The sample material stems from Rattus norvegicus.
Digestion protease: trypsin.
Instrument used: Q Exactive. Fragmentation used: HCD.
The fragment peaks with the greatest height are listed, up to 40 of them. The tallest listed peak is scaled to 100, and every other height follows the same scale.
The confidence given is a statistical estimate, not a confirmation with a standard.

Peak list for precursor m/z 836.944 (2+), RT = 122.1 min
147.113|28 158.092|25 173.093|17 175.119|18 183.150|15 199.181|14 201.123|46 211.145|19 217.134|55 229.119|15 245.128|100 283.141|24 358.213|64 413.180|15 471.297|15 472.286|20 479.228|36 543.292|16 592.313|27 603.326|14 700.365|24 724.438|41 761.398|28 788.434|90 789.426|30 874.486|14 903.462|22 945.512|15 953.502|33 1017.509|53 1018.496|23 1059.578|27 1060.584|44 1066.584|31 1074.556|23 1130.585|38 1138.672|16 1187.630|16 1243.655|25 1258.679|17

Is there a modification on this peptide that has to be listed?
Yes; oxidation on M14.

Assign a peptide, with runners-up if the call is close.
NAPFLLNDPVLGGM(+15.99)AK
Probability: 0.99
Not ruled out: none

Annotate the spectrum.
{"147.113": "y1", "158.092": "a2", "201.123": "y2-NH3", "283.141": "b3", "358.213": "int. PFL", "413.180": "b4-NH3", "471.297": "int. PFLL", "479.228": "y5", "543.292": "b5", "592.313": "y6", "700.365": "int. PFLLND", "724.438": "y8-CH4SO", "788.434": "y8", "903.462": "y9", "953.502": "y10-CH4SO", "1017.509": "y10", "1066.584": "y11-CH4SO", "1130.585": "y11"}